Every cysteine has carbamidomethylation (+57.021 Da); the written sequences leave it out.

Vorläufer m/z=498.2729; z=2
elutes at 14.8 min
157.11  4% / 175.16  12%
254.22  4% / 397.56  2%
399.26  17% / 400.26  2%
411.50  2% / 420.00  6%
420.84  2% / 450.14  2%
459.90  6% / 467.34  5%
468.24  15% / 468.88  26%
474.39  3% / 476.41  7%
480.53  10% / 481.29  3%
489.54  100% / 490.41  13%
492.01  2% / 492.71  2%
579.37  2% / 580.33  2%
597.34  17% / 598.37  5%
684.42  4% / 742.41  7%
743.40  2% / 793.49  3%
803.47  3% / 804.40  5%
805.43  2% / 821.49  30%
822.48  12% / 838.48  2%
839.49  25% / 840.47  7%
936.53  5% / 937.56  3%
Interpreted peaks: 175.16 -> y1 +R | 399.26 -> y3 +SH | 742.41 -> y6 +TIE | 839.49 -> y7 +P | 254.22 -> b2 +RP | 468.24 -> b4 +TI | 597.34 -> b5 +E | 684.42 -> b6 +S | 821.49 -> b7 +H | 157.11 -> y1-H2O | 579.37 -> b5-H2O | 803.47 -> b7-H2O | 804.40 -> b7-NH3 | 793.49 -> a7 | 489.54 -> prec-H2O²⁺ | 400.26 -> y3 M+1 | 598.37 -> b5 M+1 | 743.40 -> y6 M+1 | 805.43 -> b7-NH3 M+1 | 840.47 -> y7 M+1
Shortlist:
  RPTIESHR (prob. 99%)
PTMs: none | Theoretical neutral mass: 994.5308 Da | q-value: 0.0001 | Source protein: Calcium/calmodulin-dependent protein kinase kinase 1 (Camkk1, Q8VBY2) | Protein positions: 106-113 | Order not fixed by the main ion series: T3-I4

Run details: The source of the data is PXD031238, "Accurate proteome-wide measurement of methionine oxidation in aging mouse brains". Species sampled: Mus musculus. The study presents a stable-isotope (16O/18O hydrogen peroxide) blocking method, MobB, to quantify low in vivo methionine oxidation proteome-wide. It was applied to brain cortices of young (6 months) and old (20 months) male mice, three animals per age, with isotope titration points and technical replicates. Recorded for this sample: strain: C57BL/6; material: brain cortex. Proteolytic enzyme: trypsin. Tandem mass spectra were obtained on Orbitrap Fusion Lumos by means of CID fragmentation. MS2 resolution: low (0.5 m/z tolerance).